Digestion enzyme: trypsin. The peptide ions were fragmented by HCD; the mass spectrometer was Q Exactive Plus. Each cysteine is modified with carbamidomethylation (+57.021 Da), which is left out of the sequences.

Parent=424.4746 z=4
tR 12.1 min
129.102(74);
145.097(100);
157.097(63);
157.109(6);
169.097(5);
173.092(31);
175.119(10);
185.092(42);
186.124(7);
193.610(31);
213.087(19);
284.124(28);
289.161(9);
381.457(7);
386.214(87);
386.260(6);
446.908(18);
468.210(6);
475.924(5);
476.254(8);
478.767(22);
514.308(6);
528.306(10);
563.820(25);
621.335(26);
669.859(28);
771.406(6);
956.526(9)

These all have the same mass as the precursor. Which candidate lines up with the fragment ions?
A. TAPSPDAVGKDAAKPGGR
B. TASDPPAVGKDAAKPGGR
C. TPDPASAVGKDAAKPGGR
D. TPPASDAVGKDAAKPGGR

Chosen: A (TAPSPDAVGKDAAKPGGR).

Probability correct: 99%
Fragment matches: 145.097 = a2 | 386.214 = y4 | 129.102 = int VG-CO | 157.097 = int VG | 185.092 = int PS | 173.092 = b2 | 193.610 = y4++ | 669.859 = y14++ | 284.124 = int PDA | 621.335 = y13++ | 563.820 = y12++ | 478.767 = y10++ | 213.087 = int PD | 446.908 = y14+++ | 528.306 = y11++ | 175.119 = y1 | 956.526 = y10 | 289.161 = y3 | 476.254 = y15+++ 13C | 186.124 = int GK | 381.457 = y16++++ | 771.406 = y8 | 468.210 = int PSPDA | 157.109 = y1-H2O | 514.308 = y5 | 169.097 = int AP | 475.924 = y15+++